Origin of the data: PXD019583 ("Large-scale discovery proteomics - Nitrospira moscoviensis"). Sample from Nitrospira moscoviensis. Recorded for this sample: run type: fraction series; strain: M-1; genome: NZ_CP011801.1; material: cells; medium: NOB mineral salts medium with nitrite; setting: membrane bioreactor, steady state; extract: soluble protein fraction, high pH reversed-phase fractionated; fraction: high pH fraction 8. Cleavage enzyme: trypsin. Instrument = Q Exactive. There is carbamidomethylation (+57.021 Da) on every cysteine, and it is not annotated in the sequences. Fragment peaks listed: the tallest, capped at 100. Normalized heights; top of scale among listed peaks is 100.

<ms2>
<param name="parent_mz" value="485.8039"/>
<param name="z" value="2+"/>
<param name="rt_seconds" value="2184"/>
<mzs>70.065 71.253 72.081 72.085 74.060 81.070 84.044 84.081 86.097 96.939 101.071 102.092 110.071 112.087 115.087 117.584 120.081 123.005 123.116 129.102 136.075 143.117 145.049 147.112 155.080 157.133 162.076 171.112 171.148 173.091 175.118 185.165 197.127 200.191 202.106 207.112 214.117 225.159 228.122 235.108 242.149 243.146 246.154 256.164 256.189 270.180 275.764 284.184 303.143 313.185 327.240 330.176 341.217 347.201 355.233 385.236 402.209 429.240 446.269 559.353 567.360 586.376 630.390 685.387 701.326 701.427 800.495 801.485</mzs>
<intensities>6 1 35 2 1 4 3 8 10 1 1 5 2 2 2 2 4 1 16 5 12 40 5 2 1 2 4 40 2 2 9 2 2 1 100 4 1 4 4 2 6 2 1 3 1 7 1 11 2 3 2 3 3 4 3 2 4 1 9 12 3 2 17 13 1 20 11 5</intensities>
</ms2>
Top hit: AVVAAIVTAR 99%
Theoretical neutral mass: 969.5971 Da; Precursor error: -4.0 ppm; Explained intensity: 48%; Backbone bonds with an ion: 8 of 9; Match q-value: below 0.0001; Observed mass: 969.593 Da
Peak labels: imm V 72.081; imm T 74.060; imm L/I 86.097; imm R-NH3 112.087; a2+ 143.117; int. TA-H2O 155.080; b2+ 171.112; int. TA 173.091; y1+ 175.118; int. VAA 242.149; y2+ 246.154; int. AAI 256.164; b3+ 270.180; y3-NH3+ 330.176; b4+ 341.217; y3+ 347.201; int. VAAI 355.233; y4-NH3+ 429.240; y4+ 446.269; y5+ 559.353; y6+ 630.390; y7+ 701.427; y8+ 800.495